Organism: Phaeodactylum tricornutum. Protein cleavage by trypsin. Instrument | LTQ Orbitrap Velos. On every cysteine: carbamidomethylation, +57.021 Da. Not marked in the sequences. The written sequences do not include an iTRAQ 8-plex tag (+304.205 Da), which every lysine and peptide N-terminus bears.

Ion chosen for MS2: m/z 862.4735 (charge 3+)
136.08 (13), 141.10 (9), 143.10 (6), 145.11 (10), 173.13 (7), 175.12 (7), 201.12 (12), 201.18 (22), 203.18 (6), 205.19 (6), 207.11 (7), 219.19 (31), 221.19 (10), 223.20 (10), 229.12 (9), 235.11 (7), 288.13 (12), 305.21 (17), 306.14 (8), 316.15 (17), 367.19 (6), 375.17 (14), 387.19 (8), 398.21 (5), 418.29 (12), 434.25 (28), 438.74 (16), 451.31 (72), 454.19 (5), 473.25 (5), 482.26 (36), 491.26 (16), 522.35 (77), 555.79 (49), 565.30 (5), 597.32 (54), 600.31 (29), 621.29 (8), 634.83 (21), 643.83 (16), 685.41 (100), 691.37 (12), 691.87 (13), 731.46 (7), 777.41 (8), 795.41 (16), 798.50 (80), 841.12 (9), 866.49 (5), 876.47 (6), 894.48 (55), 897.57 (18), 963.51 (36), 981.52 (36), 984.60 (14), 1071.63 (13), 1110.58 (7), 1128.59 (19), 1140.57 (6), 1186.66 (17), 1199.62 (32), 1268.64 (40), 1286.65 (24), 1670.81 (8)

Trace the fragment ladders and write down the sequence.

Precursor: m/z 862.4735; charge: 3+; neutral mass: 2584.399 Da.

From a start of water plus a proton (19.018), the y ions read from the C-terminal end:
y1 451.31: +432.29 = K(+304.21)
y2 522.35: +71.04 = A
y3 685.41: +163.06 = Y
y4 798.50: +113.09 = L/I
y5 897.57: +99.07 = V
y6 984.60: +87.03 = S
y7 1071.63: +87.03 = S
y8 1186.66: +115.03 = D
Gap from the last y ion to MH+: 1398.75 = a gap, left open

b ions read from the N-terminal end; the starting point is a proton (1.007):
b1 434.25: +433.24 = E with the terminal +304.21
b2 597.32: +163.07 = Y
b4 795.41: +198.09 = maybe P + T; order not shown
b5 894.48: +99.07 = V
b6 981.52: +87.04 = S
b7 1128.59: +147.07 = F
b8 1199.62: +71.03 = A
b9 1286.65: +87.03 = S

Given the precursor mass, the b ion at 1286.65 and the y ion at 1186.66 break bonds that are 113.10 apart: L/I

Putting the steps together: EY<198.09>VSFASLDSSVLYAK. This is not a full sequence. L stands for leucine or isoleucine, which have the same mass.

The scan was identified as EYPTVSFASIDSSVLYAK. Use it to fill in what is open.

The gap of 198.09 is PT, calculated 198.100.
The peptide's calculated mass is 2584.389 Da.

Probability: 99%
Peaks accounted for: {"immonium Y": 136.08, "internal-TV-28": 173.13, "internal-TV": 201.12, "internal-SF-28": 207.11, "internal-ID": 229.12, "internal-SF": 235.11, "internal-SFA-18": 288.13, "whole tag": 305.21, "internal-SFA": 306.14, "internal-SID": 316.15, "internal-ASID": 387.19, "b(1)": 434.25, "y(1)": 451.31, "y(2)": 522.35, "b(2)": 597.32, "y(3)": 685.41, "b(4)-18": 777.41, "b(4)": 795.41, "y(4)": 798.50, "a(5)": 866.49, "b(5)-18": 876.47, "b(5)": 894.48, "y(5)": 897.57, "b(6)-18": 963.51, "b(6)": 981.52, "y(6)": 984.60, "y(7)": 1071.63, "b(7)-18": 1110.58, "b(7)": 1128.59, "y(8)": 1186.66, "b(8)": 1199.62, "b(9)-18": 1268.64, "b(9)": 1286.65, "b(13)-18": 1670.81}